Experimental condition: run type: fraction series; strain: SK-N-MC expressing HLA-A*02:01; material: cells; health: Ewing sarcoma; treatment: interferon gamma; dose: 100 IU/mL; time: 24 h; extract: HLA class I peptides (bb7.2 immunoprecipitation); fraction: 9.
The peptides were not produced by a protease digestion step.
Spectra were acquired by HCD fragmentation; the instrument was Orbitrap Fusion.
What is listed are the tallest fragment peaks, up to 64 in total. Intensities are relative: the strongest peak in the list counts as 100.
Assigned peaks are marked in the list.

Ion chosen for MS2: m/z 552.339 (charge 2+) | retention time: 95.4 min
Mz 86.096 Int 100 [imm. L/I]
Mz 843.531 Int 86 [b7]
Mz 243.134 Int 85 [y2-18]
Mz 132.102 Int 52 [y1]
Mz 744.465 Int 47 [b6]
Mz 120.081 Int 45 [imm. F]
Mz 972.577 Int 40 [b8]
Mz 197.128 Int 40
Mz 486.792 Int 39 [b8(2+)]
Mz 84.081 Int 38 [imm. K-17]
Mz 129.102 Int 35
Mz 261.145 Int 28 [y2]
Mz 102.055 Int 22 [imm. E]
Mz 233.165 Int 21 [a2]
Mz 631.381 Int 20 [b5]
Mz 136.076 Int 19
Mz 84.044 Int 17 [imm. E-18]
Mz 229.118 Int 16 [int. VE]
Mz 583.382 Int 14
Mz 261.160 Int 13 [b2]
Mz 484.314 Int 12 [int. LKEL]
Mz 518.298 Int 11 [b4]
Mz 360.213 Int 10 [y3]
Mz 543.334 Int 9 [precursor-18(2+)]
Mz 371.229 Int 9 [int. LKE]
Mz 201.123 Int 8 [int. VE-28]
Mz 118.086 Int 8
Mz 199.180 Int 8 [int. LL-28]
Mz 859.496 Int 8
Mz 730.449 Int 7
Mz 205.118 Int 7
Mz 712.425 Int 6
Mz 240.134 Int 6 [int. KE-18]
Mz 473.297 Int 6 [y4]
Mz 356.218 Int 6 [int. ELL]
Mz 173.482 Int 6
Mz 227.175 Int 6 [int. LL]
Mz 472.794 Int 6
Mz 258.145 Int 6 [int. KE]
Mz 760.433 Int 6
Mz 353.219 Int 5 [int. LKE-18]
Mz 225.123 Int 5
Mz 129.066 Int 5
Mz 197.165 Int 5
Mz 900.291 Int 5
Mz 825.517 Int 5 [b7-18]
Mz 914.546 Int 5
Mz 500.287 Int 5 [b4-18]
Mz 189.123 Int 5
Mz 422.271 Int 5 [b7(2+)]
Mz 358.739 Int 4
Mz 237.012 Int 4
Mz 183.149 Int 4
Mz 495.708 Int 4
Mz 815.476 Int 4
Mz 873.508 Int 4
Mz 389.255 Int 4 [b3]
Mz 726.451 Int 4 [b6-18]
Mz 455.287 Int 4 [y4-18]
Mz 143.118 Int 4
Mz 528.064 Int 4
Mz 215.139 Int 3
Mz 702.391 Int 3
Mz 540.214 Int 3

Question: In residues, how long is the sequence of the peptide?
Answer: Its length is 9 residues.

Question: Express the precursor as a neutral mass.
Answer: The expression (m/z − 1.00728) × 2 evaluates to 1102.663 Da.

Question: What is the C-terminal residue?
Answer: It is leucine or isoleucine (L/I).

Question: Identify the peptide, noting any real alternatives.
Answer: FLKELLVEI
P(correct): 99%
Lower-ranked matches: n/a

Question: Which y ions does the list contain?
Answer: y1, y2, y3 and y4.

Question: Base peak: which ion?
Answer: m/z 86.096 is identified as imm. L/I, representing the immonium ion of leucine or isoleucine.